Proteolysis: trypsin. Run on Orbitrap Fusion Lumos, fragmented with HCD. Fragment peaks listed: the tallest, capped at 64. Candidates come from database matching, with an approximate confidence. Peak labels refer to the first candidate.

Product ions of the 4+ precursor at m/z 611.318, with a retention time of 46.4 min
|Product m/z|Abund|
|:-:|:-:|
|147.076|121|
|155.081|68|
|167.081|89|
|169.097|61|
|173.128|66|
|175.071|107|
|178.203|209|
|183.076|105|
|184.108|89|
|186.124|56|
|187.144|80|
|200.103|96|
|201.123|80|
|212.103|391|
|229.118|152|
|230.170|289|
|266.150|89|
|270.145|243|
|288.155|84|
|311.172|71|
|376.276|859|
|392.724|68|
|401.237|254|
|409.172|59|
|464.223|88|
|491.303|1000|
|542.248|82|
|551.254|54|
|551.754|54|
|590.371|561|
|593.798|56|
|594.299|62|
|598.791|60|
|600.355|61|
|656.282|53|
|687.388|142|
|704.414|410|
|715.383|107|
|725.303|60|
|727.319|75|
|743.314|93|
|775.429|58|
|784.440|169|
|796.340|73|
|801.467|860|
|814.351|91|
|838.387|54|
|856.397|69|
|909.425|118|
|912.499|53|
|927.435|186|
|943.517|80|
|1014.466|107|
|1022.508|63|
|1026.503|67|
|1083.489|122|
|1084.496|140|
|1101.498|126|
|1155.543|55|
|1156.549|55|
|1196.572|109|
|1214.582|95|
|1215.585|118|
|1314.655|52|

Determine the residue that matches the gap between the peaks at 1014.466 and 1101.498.
The separation is 87.032, consistent with serine (S) at residue mass 87.032.

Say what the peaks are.
376.276 y1 +K(tmt) | 491.303 y2 +D | 590.371 y3 +V | 704.414 y4 +N | 801.467 y5 +P | 401.237 y5^2 | 175.071 b2 +SS | 288.155 b3 +L | 1014.466 b10 | 1101.498 b11 +S | 551.254 b11^2 | 1214.582 b12 +L | 687.388 y4-NH3 | 784.440 y5-NH3 | 392.724 y5-NH3^2 | 912.499 y6-NH3 | 270.145 b3-H2O | 1083.489 b11-H2O | 542.248 b11-H2O^2 | 1196.572 b12-H2O | 598.791 b12-H2O^2 | 147.076 a2 | 173.128 internal-SL-CO | 184.108 internal-PN-CO | 200.103 internal-AQ | 201.123 internal-SL | 212.103 internal-PN | 229.118 internal-VE | 311.172 internal-PNV | 230.170 whole tag | 551.754 b11^2 isotope | 1084.496 b11-H2O isotope | 1215.585 b12 isotope

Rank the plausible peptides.
SSLATM(ox)AHAQSLVEAQPNVDK(tmt)
Confidence in the match: probable, 95%

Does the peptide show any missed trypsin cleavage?
Zero missed sites.

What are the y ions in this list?
y1, y2, y3, y4 and y5.

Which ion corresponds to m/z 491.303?
mz=491.303; ion=y2; description=the last 2 residues (DK), charge 1+

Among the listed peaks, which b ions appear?
b2, b3, b10, b11 and b12.